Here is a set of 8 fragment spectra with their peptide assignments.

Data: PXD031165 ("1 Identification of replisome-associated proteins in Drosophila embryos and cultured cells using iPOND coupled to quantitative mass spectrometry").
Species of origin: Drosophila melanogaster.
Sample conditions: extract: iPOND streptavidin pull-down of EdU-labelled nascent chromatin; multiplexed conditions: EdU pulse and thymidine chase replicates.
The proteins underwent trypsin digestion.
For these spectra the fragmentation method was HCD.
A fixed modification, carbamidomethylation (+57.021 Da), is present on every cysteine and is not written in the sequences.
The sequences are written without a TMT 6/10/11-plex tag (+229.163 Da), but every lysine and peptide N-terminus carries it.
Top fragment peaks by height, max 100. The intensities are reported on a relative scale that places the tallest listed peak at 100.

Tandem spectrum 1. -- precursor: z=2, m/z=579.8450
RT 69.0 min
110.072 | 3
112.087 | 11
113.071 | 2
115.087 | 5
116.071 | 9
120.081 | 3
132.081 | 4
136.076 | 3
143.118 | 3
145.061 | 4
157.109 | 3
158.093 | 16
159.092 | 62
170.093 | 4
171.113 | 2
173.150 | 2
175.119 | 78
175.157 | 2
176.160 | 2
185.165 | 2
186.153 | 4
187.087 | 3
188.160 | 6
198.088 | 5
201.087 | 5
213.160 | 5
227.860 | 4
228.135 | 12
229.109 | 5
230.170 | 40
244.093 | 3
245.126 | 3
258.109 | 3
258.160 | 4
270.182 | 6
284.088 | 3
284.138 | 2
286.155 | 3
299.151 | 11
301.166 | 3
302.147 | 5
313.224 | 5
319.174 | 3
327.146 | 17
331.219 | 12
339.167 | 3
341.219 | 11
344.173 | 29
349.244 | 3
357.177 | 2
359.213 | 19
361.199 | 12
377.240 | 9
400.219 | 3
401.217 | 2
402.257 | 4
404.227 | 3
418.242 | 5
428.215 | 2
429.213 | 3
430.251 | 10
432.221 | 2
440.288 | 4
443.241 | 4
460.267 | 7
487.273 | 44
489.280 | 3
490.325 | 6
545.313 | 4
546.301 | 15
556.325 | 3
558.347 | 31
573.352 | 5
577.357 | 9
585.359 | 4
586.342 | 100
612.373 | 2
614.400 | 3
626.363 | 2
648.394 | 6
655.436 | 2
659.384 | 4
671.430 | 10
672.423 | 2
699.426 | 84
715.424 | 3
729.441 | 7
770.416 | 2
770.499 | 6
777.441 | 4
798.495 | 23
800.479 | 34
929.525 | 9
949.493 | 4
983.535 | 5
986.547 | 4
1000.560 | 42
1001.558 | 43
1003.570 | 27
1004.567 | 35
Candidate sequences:
* EAGVLVWR: high
Calculated mass: 1157.6760 Da; Backbone bonds with an ion: 7 of 7; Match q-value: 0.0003; Protein: 2-oxoisovalerate dehydrogenase subunit alpha (Bckdha, Q9VHB8)
Interpreted peaks:
m/z 175.119: y1
m/z 361.199: y2
m/z 460.267: y3
m/z 573.352: y4
m/z 672.423: y5
m/z 729.441: y6
m/z 800.479: y7
m/z 359.213: b1
m/z 430.251: b2
m/z 487.273: b3
m/z 586.342: b4
m/z 699.426: b5
m/z 798.495: b6
m/z 157.109: y1-H2O
m/z 158.093: y1-NH3
m/z 344.173: y2-NH3
m/z 443.241: y3-NH3
m/z 556.325: y4-NH3
m/z 331.219: a1
m/z 402.257: a2
m/z 558.347: a4
m/z 671.430: a5
m/z 770.499: a6
m/z 185.165: int VL-CO
m/z 213.160: int VL
m/z 228.135: int AGV
m/z 258.160: int VW-CO
m/z 270.182: int GVL
m/z 286.155: int VW
m/z 341.219: int AGVL
m/z 112.087: imm R-NH3
m/z 159.092: imm W
m/z 230.170: cleaved tag

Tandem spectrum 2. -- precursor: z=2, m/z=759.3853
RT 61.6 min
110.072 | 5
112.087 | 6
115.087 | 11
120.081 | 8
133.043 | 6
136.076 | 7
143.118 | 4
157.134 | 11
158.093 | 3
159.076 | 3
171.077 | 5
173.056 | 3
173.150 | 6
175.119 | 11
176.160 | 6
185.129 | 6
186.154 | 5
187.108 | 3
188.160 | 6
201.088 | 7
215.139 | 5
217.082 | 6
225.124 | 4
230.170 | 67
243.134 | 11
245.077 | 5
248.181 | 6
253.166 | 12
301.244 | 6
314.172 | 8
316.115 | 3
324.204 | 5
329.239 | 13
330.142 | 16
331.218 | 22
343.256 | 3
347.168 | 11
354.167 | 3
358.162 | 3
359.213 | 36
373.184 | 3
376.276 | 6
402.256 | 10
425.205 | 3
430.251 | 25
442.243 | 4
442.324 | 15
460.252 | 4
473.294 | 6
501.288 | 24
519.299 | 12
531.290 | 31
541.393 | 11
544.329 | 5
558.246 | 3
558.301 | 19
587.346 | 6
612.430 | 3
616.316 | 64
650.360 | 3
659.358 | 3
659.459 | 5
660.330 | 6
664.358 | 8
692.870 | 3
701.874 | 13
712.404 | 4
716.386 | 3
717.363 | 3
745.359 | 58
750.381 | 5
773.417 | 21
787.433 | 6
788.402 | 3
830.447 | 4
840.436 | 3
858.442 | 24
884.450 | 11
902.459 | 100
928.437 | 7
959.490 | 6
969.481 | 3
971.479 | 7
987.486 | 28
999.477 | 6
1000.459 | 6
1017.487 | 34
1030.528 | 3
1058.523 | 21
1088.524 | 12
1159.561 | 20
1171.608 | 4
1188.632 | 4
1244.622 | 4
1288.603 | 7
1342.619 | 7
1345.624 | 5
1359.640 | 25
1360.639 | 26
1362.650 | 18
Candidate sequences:
* EAADELEALRGD: high
Calculated mass: 1516.7572 Da; Backbone bonds with an ion: 11 of 11; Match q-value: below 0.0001; Protein: NADH dehydrogenase [ubiquinone] 1 beta subcomplex subunit 5, mitochondrial (ND-SGDH, Q9VTU2)
Interpreted peaks:
m/z 347.168: y3
m/z 460.252: y4
m/z 531.290: y5
m/z 660.330: y6
m/z 773.417: y7
m/z 902.459: y8
m/z 1017.487: y9
m/z 1088.524: y10
m/z 1159.561: y11
m/z 359.213: b1
m/z 430.251: b2
m/z 501.288: b3
m/z 616.316: b4
m/z 745.359: b5
m/z 858.442: b6
m/z 987.486: b7
m/z 1058.523: b8
m/z 1171.608: b9
m/z 664.358: b10(2+)
m/z 692.870: b11(2+)
m/z 173.056: y2-H2O
m/z 330.142: y3-NH3
m/z 442.243: y4-H2O
m/z 884.450: y8-H2O
m/z 999.477: y9-H2O
m/z 1000.459: y9-NH3
m/z 840.436: b6-H2O
m/z 969.481: b7-H2O
m/z 331.218: a1
m/z 402.256: a2
m/z 473.294: a3
m/z 717.363: a5
m/z 830.447: a6
m/z 959.490: a7
m/z 1030.528: a8
m/z 750.381: parent-H2O(2+)
m/z 157.134: int AL-CO
m/z 185.129: int AL
m/z 201.088: int EA
m/z 215.139: int EL-CO
m/z 217.082: int DE-CO
m/z 225.124: int EL-H2O
m/z 243.134: int EL
m/z 245.077: int DE
m/z 314.172: int LEA
m/z 316.115: int ADE
m/z 358.162: int DEL
m/z 112.087: imm R-NH3
m/z 230.170: cleaved tag

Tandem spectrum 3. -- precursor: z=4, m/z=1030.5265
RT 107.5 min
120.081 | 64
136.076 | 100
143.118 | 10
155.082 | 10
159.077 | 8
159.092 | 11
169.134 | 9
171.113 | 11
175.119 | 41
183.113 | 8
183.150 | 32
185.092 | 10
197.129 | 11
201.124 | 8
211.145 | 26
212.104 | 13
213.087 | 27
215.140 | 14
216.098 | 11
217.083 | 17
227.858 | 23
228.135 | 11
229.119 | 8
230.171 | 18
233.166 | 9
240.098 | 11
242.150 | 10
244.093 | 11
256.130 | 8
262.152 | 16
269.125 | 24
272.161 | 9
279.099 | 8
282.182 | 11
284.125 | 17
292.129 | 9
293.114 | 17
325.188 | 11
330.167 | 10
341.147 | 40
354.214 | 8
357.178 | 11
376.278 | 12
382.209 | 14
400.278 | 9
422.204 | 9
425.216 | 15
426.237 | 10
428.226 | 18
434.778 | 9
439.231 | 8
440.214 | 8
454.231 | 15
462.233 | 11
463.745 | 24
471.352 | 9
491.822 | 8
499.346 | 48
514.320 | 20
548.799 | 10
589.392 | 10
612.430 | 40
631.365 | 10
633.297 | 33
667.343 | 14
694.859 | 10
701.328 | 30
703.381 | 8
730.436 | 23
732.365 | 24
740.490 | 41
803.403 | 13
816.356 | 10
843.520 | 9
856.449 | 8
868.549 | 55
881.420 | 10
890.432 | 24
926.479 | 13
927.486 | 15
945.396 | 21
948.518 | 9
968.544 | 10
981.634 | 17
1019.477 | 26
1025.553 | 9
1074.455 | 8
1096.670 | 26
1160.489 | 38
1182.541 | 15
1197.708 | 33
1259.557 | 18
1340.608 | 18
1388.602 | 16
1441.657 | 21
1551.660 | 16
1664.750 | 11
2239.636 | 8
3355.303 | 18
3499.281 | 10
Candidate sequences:
* LGVLQQLDTPIAPGNIGIDYFLYEVSQEDFESYR: high
Calculated mass: 4118.0727 Da; Backbone bonds with an ion: 18 of 33; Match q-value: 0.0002; Protein: Presequence protease, mitochondrial (CG3107, Q9V9E3)
Interpreted peaks:
m/z 175.119: y1
m/z 425.216: y3
m/z 701.328: y5
m/z 816.356: y6
m/z 945.396: y7
m/z 1160.489: y9
m/z 1259.557: y10
m/z 1388.602: y11
m/z 1551.660: y12
m/z 1664.750: y13
m/z 400.278: b2
m/z 499.346: b3
m/z 612.430: b4
m/z 740.490: b5
m/z 868.549: b6
m/z 981.634: b7
m/z 1096.670: b8
m/z 1197.708: b9
m/z 471.352: a3
m/z 269.125: int PGN
m/z 282.182: int PIA
m/z 330.167: int LDT
m/z 357.178: int QLD
m/z 382.209: int PGNI
m/z 439.231: int PGNIG
m/z 120.081: imm F
m/z 136.076: imm Y
m/z 230.171: cleaved tag

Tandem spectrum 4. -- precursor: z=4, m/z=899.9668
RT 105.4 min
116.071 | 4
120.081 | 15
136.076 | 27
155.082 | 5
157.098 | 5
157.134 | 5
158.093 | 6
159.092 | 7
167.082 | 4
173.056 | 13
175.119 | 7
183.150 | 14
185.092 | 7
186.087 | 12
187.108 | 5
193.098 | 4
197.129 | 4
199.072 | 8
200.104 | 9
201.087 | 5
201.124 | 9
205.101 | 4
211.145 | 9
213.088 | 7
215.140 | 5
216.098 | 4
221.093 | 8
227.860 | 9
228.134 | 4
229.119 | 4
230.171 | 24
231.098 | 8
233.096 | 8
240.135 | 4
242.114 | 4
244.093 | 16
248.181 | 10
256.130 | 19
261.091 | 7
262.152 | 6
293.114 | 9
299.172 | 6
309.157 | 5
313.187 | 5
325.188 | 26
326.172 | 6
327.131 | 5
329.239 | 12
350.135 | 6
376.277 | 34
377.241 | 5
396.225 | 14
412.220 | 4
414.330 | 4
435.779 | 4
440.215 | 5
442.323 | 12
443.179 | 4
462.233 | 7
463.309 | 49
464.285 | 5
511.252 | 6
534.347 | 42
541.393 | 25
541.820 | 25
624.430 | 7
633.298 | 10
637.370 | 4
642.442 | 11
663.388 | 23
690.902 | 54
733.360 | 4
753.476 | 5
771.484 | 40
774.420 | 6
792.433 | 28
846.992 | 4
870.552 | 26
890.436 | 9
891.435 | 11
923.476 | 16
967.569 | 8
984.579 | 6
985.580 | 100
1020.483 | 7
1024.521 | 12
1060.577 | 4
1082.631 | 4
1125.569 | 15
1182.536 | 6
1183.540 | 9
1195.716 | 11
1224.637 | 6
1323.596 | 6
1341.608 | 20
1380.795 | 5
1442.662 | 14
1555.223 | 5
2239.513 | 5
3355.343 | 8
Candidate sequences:
* VIVTEVDPINALQAAMEGYEVTTMEEASK: high
Calculated mass: 3595.8407 Da; Backbone bonds with an ion: 19 of 28; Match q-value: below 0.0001; Protein: Adenosylhomocysteinase (Ahcy, Q27580)
Interpreted peaks:
m/z 376.277: y1
m/z 463.309: y2
m/z 534.347: y3
m/z 663.388: y4
m/z 792.433: y5
m/z 923.476: y6
m/z 1024.521: y7
m/z 1125.569: y8
m/z 1224.637: y9
m/z 329.239: b1
m/z 442.323: b2
m/z 541.393: b3
m/z 642.442: b4
m/z 771.484: b5
m/z 870.552: b6
m/z 985.580: b7
m/z 1082.631: b8
m/z 1195.716: b9
m/z 1380.795: b11
m/z 774.420: y5-H2O
m/z 624.430: b4-H2O
m/z 753.476: b5-H2O
m/z 967.569: b7-H2O
m/z 414.330: a2
m/z 158.093: int NA-CO
m/z 183.150: int PI-CO
m/z 185.092: int DP-CO
m/z 186.087: int NA
m/z 193.098: int GY-CO
m/z 200.104: int QA
m/z 201.087: int EA
m/z 201.124: int VT
m/z 205.101: int TM-CO
m/z 211.145: int PI
m/z 213.088: int DP
m/z 221.093: int GY
m/z 228.134: int IN
m/z 229.119: int EV
m/z 231.098: int TE
m/z 233.096: int TM
m/z 261.091: int ME
m/z 293.114: int YE
m/z 299.172: int INA
m/z 313.187: int ALQ
m/z 325.188: int PIN
m/z 326.172: int DPI
m/z 350.135: int EGY
m/z 396.225: int PINA
m/z 440.215: int DPIN
m/z 637.370: int PINALQ
m/z 136.076: imm Y
m/z 230.171: cleaved tag

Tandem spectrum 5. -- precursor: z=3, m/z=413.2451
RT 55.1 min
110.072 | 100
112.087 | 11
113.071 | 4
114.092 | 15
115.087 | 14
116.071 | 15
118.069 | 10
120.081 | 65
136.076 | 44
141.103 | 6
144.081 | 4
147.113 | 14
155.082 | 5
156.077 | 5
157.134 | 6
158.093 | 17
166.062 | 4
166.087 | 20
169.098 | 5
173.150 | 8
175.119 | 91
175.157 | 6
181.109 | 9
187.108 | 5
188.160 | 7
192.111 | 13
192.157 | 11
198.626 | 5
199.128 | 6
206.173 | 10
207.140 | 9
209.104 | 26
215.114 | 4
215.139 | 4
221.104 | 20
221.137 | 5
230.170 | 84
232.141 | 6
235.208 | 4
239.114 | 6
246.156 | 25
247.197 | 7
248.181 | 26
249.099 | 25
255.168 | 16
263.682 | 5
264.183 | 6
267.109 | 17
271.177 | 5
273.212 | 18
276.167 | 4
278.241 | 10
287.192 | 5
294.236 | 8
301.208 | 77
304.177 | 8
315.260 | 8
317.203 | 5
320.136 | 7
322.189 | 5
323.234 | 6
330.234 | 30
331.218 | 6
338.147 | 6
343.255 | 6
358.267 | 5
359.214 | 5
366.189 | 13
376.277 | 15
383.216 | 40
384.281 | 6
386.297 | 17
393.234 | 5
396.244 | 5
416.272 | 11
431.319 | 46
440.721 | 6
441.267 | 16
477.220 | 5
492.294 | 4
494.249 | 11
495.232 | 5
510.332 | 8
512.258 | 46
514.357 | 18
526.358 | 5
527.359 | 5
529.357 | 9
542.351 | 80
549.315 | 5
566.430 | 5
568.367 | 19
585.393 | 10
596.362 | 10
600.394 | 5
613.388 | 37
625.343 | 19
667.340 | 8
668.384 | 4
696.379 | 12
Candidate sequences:
* ALQALEHAR: high
Calculated mass: 1236.7142 Da; Backbone bonds with an ion: 7 of 8; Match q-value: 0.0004; Protein: Small ribosomal subunit protein eS19A (RpS19a, P39018)
Interpreted peaks:
m/z 175.119: y1
m/z 246.156: y2
m/z 383.216: y3
m/z 192.111: y3(2+)
m/z 512.258: y4
m/z 625.343: y5
m/z 696.379: y6
m/z 301.208: b1
m/z 542.351: b3
m/z 613.388: b4
m/z 158.093: y1-NH3
m/z 366.189: y3-NH3
m/z 494.249: y4-H2O
m/z 495.232: y4-NH3
m/z 596.362: b4-NH3
m/z 273.212: a1
m/z 386.297: a2
m/z 514.357: a3
m/z 585.393: a4
m/z 181.109: int HA-CO
m/z 209.104: int HA
m/z 239.114: int EH-CO
m/z 249.099: int EH-H2O
m/z 267.109: int EH
m/z 320.136: int EHA-H2O
m/z 338.147: int EHA
m/z 110.072: imm H
m/z 112.087: imm R-NH3
m/z 230.170: cleaved tag

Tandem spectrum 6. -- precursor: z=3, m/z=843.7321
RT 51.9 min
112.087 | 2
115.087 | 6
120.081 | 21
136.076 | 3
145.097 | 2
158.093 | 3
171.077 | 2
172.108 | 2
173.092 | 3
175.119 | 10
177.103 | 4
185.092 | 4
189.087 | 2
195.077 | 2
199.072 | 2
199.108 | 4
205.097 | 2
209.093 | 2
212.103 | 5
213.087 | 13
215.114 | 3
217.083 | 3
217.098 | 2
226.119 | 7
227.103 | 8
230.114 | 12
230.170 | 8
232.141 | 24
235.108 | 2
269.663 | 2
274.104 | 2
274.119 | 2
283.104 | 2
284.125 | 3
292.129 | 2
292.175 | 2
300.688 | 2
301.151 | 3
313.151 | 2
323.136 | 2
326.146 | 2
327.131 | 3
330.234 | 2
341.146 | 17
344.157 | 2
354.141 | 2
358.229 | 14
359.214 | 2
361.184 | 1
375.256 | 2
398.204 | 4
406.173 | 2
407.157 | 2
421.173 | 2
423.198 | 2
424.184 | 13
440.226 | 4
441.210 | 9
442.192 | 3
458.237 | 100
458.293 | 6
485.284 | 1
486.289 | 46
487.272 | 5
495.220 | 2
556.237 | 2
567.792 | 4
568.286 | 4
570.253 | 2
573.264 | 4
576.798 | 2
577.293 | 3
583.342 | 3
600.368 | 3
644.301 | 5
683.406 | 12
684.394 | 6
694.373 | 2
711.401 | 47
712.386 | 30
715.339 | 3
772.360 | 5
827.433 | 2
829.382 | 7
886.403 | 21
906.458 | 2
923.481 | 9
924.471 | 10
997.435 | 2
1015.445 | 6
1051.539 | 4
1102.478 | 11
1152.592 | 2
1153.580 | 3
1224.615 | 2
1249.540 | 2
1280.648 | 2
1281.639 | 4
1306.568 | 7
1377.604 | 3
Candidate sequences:
* QQPQPDQTAGFSEGGGAADPEGR: high
Calculated mass: 2528.1731 Da; Backbone bonds with an ion: 21 of 22; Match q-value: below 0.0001; Protein: ATPase family AAA domain-containing protein 3A homolog (bor, Q9VEX6)
Interpreted peaks:
m/z 175.119: y1
m/z 232.141: y2
m/z 361.184: y3
m/z 458.237: y4
m/z 573.264: y5
m/z 644.301: y6
m/z 715.339: y7
m/z 772.360: y8
m/z 829.382: y9
m/z 886.403: y10
m/z 1015.445: y11
m/z 1102.478: y12
m/z 1249.540: y13
m/z 1306.568: y14
m/z 1377.604: y15
m/z 358.229: b1
m/z 486.289: b2
m/z 583.342: b3
m/z 711.401: b4
m/z 923.481: b6
m/z 1051.539: b7
m/z 1152.592: b8
m/z 1280.648: b10
m/z 158.093: y1-NH3
m/z 215.114: y2-NH3
m/z 344.157: y3-NH3
m/z 440.226: y4-H2O
m/z 441.210: y4-NH3
m/z 556.237: y5-NH3
m/z 997.435: y11-H2O
m/z 694.373: b4-NH3
m/z 906.458: b6-NH3
m/z 330.234: a1
m/z 458.293: a2
m/z 683.406: a4
m/z 145.097: int TA-CO
m/z 173.092: int TA
m/z 177.103: int GF-CO
m/z 185.092: int PD-CO
m/z 189.087: int SE-CO
m/z 199.072: int SE-H2O
m/z 199.108: int PE-CO
m/z 205.097: int GF
m/z 209.093: int PE-H2O
m/z 212.103: int QT-H2O
m/z 213.087: int PD
m/z 217.083: int SE
m/z 217.098: int FS-H2O
m/z 226.119: int QP
m/z 227.103: int PE
m/z 230.114: int QT
m/z 235.108: int FS
m/z 274.104: int SEG
m/z 274.119: int GFS-H2O
m/z 284.125: int ADP
m/z 292.129: int GFS
m/z 301.151: int QTA
m/z 341.146: int QPD
m/z 421.173: int GFSE
m/z 442.192: int PDQT
m/z 570.253: int PDQTAG
m/z 112.087: imm R-NH3
m/z 120.081: imm F
m/z 230.170: cleaved tag

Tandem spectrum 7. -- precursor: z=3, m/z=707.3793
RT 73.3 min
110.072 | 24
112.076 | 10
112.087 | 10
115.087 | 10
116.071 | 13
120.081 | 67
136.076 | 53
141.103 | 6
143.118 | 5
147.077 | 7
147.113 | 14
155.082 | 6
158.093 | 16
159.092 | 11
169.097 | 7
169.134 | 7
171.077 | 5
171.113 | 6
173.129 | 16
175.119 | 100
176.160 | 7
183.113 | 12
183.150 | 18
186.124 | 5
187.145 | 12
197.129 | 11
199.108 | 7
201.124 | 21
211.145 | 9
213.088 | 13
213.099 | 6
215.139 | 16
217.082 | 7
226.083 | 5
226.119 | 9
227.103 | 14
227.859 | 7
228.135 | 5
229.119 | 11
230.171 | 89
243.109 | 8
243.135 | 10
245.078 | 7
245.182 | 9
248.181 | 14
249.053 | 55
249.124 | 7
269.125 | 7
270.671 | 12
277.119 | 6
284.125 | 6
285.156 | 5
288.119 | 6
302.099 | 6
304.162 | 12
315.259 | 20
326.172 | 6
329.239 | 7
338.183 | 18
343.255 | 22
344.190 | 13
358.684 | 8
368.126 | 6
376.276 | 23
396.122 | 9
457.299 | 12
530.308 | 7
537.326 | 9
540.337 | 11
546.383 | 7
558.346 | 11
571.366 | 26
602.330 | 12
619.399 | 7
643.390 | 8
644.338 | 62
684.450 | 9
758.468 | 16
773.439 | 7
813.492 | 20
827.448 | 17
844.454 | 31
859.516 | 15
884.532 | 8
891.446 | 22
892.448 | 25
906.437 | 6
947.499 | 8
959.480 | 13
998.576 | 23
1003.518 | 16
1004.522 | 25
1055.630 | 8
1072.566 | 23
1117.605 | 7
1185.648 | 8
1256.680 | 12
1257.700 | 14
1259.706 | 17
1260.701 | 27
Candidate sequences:
* NLTM[+15.9949]ADILGSSEINQLR: high
Calculated mass: 2119.1146 Da; Backbone bonds with an ion: 8 of 16; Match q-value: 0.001
Interpreted peaks:
m/z 175.119: y1
m/z 530.308: y4
m/z 643.390: y5
m/z 1003.518: y9
m/z 457.299: b2
m/z 558.346: b3
m/z 891.446: b6
m/z 1004.522: b7
m/z 1117.605: b8
m/z 158.093: y1-NH3
m/z 540.337: b3-H2O
m/z 827.448: b6-CH4SO
m/z 112.087: imm R-NH3
m/z 230.171: cleaved tag

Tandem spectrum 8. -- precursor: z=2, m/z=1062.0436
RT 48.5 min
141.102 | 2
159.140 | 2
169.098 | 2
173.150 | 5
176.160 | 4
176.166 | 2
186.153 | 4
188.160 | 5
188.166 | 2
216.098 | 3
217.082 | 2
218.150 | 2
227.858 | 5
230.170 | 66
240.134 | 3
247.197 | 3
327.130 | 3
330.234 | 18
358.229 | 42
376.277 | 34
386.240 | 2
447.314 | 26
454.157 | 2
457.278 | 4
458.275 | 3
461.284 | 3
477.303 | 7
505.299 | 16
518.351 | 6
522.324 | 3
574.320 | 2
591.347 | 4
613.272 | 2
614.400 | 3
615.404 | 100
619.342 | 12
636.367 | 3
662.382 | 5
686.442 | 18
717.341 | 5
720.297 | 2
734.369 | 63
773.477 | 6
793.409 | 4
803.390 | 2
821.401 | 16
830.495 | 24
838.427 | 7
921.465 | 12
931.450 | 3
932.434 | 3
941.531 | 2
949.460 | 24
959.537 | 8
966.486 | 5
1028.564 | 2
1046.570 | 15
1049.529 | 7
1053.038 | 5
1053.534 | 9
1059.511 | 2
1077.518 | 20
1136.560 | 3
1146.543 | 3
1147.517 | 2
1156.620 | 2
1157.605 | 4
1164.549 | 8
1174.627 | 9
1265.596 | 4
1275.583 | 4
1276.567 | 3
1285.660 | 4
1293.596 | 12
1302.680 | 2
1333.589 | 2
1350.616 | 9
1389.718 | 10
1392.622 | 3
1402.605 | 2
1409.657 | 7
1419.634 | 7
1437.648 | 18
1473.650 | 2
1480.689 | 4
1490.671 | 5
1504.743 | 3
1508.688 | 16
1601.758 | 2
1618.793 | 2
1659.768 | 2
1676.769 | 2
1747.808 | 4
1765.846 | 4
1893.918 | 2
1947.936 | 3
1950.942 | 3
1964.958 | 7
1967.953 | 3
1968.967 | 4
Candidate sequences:
* QFNDSQQSEGSAPAAK: high
Calculated mass: 2122.0697 Da; Backbone bonds with an ion: 15 of 15; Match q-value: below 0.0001; Protein: UPF0389 protein CG9231 (CG9231, Q9VW12)
Interpreted peaks:
m/z 376.277: y1
m/z 447.314: y2
m/z 518.351: y3
m/z 615.404: y4
m/z 686.442: y5
m/z 773.477: y6
m/z 830.495: y7
m/z 959.537: y8
m/z 1046.570: y9
m/z 1174.627: y10
m/z 1302.680: y11
m/z 1389.718: y12
m/z 1504.743: y13
m/z 1618.793: y14
m/z 1765.846: y15
m/z 358.229: b1
m/z 505.299: b2
m/z 619.342: b3
m/z 734.369: b4
m/z 821.401: b5
m/z 949.460: b6
m/z 1077.518: b7
m/z 1164.549: b8
m/z 1293.596: b9
m/z 1350.616: b10
m/z 1437.648: b11
m/z 1508.688: b12
m/z 1676.769: b14
m/z 1747.808: b15
m/z 941.531: y8-H2O
m/z 1028.564: y9-H2O
m/z 1156.620: y10-H2O
m/z 1157.605: y10-NH3
m/z 1285.660: y11-NH3
m/z 1601.758: y14-NH3
m/z 717.341: b4-NH3
m/z 803.390: b5-H2O
m/z 931.450: b6-H2O
m/z 932.434: b6-NH3
m/z 1059.511: b7-H2O
m/z 1146.543: b8-H2O
m/z 1147.517: b8-NH3
m/z 1275.583: b9-H2O
m/z 1276.567: b9-NH3
m/z 1333.589: b10-NH3
m/z 1419.634: b11-H2O
m/z 1490.671: b12-H2O
m/z 330.234: a1
m/z 477.303: a2
m/z 591.347: a3
m/z 793.409: a5
m/z 921.465: a6
m/z 1049.529: a7
m/z 1136.560: a8
m/z 1265.596: a9
m/z 1409.657: a11
m/z 1480.689: a12
m/z 1053.038: parent-H2O(2+)
m/z 1053.534: parent-NH3(2+)
m/z 141.102: int AP-CO
m/z 169.098: int AP
m/z 216.098: int SQ
m/z 217.082: int SE
m/z 240.134: int APA
m/z 230.170: cleaved tag